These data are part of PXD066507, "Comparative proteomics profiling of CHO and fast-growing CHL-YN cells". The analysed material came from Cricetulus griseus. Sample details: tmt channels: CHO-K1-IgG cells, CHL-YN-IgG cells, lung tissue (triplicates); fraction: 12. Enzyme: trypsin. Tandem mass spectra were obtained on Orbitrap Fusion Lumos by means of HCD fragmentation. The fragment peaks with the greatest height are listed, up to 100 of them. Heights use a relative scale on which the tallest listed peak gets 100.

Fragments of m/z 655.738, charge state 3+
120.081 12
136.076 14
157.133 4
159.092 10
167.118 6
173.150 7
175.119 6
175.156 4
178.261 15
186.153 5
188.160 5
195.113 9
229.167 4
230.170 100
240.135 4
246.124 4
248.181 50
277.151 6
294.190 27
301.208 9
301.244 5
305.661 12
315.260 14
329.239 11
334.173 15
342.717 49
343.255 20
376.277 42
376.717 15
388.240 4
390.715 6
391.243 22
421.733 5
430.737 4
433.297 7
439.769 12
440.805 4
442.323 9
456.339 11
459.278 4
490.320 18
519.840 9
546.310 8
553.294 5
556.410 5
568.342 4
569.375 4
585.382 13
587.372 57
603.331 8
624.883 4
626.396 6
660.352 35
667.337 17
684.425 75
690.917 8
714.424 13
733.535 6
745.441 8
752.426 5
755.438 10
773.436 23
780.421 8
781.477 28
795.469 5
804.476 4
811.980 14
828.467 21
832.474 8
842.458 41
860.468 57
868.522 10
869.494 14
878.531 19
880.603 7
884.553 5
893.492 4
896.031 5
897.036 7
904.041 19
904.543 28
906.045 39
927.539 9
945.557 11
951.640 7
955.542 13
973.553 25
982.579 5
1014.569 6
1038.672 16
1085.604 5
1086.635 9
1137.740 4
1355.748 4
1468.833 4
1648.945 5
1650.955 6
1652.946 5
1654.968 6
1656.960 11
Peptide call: (tmt)-LLEENVSAFK(tmt)K(tmt)
ID confidence: 0.99
Not ruled out: none
Formula: C82[13C]12H156N17[15N]3O24
Calculated mass: 1964.1915 Da
Cleavages seen: 10 of 10
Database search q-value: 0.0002
Fragment assignments:
  376.277 y1
  733.535 y2
  880.603 y3
  440.805 y3^2+
  951.640 y4
  1038.672 y5
  519.840 y5^2+
  1137.740 y6
  569.375 y6^2+
  626.396 y7^2+
  690.917 y8^2+
  755.438 y9^2+
  811.980 y10^2+
  343.255 b1
  456.339 b2
  585.382 b3
  714.424 b4
  828.467 b5
  927.539 b6
  1014.569 b7
  1085.604 b8
  795.469 b10^2+
  315.260 a1
  120.081 immonium F
  230.170 whole tag